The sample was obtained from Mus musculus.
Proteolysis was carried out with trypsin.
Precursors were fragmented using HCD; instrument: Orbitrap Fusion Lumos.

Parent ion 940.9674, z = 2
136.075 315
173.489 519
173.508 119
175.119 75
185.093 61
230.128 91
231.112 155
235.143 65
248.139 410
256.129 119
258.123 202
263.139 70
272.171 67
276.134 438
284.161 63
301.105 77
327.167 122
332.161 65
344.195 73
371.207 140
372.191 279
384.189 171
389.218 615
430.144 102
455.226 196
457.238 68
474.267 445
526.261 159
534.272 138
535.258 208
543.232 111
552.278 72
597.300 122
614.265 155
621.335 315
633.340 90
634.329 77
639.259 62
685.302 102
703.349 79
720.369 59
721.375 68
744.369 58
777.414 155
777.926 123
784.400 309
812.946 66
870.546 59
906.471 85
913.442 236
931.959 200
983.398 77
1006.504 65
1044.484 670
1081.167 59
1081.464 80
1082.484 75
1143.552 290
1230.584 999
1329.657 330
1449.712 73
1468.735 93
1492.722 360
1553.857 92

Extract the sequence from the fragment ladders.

Precursor m/z 940.9674 at 2+ works out to 1879.920 Da neutral mass.

y ions: C-terminus first, starting mass water plus a proton (19.018):
y1 175.119: +156.101 = R
y(n) 474.267: +299.148 = a gap that could be L/I + W
y(n) 621.335: +147.068 = F
y(n) 784.400: +163.065 = Y
y(n) 913.442: +129.042 = E
y(n) 1044.484: +131.042 = M
y(n) 1143.552: +99.068 = V
y(n) 1230.584: +87.032 = S
y(n) 1329.657: +99.073 = V
y(n) 1492.722: +163.065 = Y
Remaining mass between the last y ion and MH+: 388.21 = a gap (residues unknown)

b series read N-terminus first; origin at a proton (1.007):
b2 276.134: +275.127 = a gap that could be F + Q, or K + M(+15.99)
b3 389.218: +113.084 = L/I
b4 552.278: +163.060 = Y

So far the sequence reads <gap 275.127>LYVSVMEYF<gap 299.148>R, with masses in place of the unread parts. Read L as L or I.

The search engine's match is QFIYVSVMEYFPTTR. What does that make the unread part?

Gap 275.127 -> QF (275.127)
Gap 299.148 -> PTT (299.148)
The peptide's calculated mass is 1879.918 Da.

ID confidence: firm, 99%
Explained peaks:
m/z 136.075: imm. Y
m/z 175.119: y1
m/z 235.143: int YV-CO
m/z 248.139: a2
m/z 258.123: b2-H2O
m/z 263.139: int YV
m/z 276.134: b2
m/z 371.207: b3-H2O
m/z 372.191: b3-NH3
m/z 389.218: b3
m/z 457.238: y4-NH3
m/z 474.267: y4
m/z 534.272: b4-H2O
m/z 535.258: b4-NH3
m/z 552.278: b4
m/z 621.335: y5
m/z 633.340: b5-H2O
m/z 634.329: b5-NH3
m/z 720.369: b6-H2O
m/z 784.400: y6
m/z 913.442: y7
m/z 931.959: precursor-H2O++
m/z 1044.484: y8
m/z 1143.552: y9
m/z 1230.584: y10
m/z 1329.657: y11
m/z 1492.722: y12